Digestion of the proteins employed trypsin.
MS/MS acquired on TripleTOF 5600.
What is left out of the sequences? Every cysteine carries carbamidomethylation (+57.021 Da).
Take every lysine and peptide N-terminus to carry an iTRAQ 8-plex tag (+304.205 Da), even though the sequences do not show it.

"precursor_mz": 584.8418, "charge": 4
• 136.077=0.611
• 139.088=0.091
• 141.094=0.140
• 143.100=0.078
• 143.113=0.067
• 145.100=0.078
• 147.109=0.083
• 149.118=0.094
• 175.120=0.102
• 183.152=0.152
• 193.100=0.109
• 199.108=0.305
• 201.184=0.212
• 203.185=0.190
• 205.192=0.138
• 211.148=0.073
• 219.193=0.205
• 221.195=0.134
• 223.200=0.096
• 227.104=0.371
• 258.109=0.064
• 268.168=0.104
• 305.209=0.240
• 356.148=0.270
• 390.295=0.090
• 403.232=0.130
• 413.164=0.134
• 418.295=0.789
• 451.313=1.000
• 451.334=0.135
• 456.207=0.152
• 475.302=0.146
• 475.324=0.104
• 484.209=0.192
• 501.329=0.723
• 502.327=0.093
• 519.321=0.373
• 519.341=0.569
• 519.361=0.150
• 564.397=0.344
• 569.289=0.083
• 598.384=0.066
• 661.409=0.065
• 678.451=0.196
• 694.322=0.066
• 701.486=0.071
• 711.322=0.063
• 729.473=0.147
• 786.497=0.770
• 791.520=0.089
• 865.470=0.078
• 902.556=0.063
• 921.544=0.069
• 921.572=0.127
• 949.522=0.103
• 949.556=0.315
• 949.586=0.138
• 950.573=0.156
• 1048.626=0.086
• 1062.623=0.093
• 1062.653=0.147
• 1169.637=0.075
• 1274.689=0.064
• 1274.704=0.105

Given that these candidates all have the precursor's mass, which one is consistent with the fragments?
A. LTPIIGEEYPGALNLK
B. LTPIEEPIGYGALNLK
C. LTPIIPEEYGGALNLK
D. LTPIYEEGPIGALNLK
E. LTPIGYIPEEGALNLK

Option E: LTPIGYIPEEGALNLK. Number of matched b and y ions: 7 for A, 7 for B, 7 for C, 7 for D and 12 for E.

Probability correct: 0.99
Ion assignments: y1 = 451.313 | b1 = 418.295 | b5 = 786.497 | b2-H2O = 501.329 | imm(Y) = 136.077 | b2 = 519.341 | y2 = 564.397 | b6 = 949.556 | internal TP = 199.108 | whole tag = 305.209 | y3 = 678.451 | b7 = 1062.653 | b4 = 729.473 | internal PEEG = 413.164 | y9 = 1274.704 | a1 = 390.295 | y4 = 791.520 | y7 = 1048.626 | b3-H2O = 598.384 | y3-NH3 = 661.409 | y6-NH3 = 902.556